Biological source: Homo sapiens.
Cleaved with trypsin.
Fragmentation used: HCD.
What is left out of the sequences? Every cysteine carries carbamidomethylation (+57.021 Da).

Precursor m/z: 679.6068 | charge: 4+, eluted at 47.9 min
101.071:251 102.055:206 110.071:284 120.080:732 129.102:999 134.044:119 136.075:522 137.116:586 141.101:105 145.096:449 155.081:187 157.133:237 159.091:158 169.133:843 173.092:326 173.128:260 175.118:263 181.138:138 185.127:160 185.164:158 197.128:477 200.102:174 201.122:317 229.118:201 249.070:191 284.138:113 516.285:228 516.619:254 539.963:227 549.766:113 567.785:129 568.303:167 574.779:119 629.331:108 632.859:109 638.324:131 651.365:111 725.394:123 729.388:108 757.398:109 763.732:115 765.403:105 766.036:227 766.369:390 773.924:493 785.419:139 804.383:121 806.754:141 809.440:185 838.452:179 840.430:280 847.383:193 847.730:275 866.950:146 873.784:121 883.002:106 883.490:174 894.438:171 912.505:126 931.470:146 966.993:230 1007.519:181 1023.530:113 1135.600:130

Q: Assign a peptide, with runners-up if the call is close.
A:
1. PVTEKDLAEDAPWKKIQQNTFTR: 99%

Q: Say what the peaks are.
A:
- y1, 175.118
- y5, 638.324
- y6, 766.369
- y7, 894.438
- y8, 1007.519
- y9, 1135.600
- y9^2, 568.303
- y11^2, 725.394
- y12^2, 773.924
- y12^3, 516.285
- y13^2, 809.440
- y13^3, 539.963
- y14^2, 866.950
- y15^2, 931.470
- y16^2, 966.993
- y17^2, 1023.530
- y19^3, 763.732
- y20^3, 806.754
- y21^3, 840.430
- b2, 197.128
- b10^2, 549.766
- b7-H2O, 765.403
- a2, 169.133
- immonium Q, 101.071
- immonium E, 102.055
- immonium F, 120.080
- immonium W, 159.091
- y12^3 M+1, 516.619